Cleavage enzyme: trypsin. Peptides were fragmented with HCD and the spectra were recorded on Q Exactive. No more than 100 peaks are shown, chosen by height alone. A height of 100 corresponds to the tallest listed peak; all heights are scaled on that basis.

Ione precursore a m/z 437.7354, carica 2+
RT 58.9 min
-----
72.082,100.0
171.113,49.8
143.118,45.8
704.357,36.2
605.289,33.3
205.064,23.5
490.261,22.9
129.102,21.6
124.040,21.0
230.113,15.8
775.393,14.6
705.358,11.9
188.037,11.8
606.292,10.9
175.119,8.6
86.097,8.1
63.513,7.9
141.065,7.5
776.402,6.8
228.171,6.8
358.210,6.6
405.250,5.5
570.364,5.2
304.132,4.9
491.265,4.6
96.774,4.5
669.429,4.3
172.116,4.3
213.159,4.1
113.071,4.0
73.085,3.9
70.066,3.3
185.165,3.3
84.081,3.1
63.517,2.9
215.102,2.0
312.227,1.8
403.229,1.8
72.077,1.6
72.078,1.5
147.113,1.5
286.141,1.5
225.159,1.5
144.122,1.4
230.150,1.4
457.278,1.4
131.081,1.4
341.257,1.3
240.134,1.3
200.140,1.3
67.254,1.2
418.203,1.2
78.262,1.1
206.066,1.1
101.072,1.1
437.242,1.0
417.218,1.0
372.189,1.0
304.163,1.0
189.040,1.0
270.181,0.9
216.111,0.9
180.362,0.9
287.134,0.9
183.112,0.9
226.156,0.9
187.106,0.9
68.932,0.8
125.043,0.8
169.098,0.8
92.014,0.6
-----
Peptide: VAVDSVER [99%]
Molecular formula: C36H63N11O14
Precursor error: +0.7 ppm
Share of listed intensity explained: 64%
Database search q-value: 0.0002
Order taken from the database: none
Assignments:
Imm-V 72.082
Imm-V iso1 73.085
a2 143.118
a2 iso1 144.122
int SV-H2O 169.098
b2 171.113
b2 iso1 172.116
y1 175.119
int SV 187.106
int VD 215.102
b3 270.181
int AVD 286.141
y2-NH3 287.134
y2 304.163
y3 403.229
y4 490.261
y4 iso1 491.265
y5 605.289
y5 iso1 606.292
y6 704.357
y6 iso1 705.358
y7 775.393
y7 iso1 776.402